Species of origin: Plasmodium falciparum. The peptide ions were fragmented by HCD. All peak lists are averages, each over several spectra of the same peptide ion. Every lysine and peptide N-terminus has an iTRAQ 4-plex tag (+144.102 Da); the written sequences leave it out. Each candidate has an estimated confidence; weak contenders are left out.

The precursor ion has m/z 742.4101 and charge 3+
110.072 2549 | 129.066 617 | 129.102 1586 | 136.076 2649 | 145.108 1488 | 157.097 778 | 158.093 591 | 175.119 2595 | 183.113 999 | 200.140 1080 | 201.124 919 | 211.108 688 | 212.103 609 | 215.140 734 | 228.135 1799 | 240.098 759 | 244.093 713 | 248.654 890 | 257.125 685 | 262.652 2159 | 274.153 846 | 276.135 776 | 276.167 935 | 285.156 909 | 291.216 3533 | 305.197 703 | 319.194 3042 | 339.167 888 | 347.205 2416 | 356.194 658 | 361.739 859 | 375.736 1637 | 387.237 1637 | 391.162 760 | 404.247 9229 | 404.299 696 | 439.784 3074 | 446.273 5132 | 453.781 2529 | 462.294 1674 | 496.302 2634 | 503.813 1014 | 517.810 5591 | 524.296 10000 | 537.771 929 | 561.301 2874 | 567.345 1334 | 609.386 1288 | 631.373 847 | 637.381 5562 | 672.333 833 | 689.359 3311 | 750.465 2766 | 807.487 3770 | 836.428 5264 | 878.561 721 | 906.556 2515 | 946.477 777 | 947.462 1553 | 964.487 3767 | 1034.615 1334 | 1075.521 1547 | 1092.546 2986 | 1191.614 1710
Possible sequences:
1. ELHLLGVQVQQFQDVATR (99%)
Mods: only the fixed ones | Calculated mass: 2224.2086 Da | Intensity explained: 84% | Bond coverage: 17 of 17 | Order taken from the database: none
Ions assigned:
110.072  imm. H
129.102  int. GV-28
145.108  whole tag
157.097  int. GV
158.093  y1-17
175.119  y1
200.140  int. VQ-28
228.135  int. VQ
244.093  int. QD
257.125  int. QQ
262.652  b3^2+
274.153  b1
276.135  int. QF
276.167  y2
285.156  int. GVQ
319.194  b4^2+
347.205  y3
356.194  int. QVQ
375.736  b5^2+
387.237  b2
391.162  int. FQD
404.247  b6^2+
446.273  y4
453.781  b7^2+
496.302  a3
517.810  b8^2+
524.296  b3
537.771  y9-18^2+
561.301  y5
567.345  b9^2+
609.386  a4
631.373  b10^2+
637.381  b4
672.333  y6-17
689.359  y6
750.465  b5
807.487  b6
836.428  y7
878.561  a7
906.556  b7
946.477  y8-18
947.462  y8-17
964.487  y8
1034.615  b8
1075.521  y9-17
1092.546  y9
1191.614  y10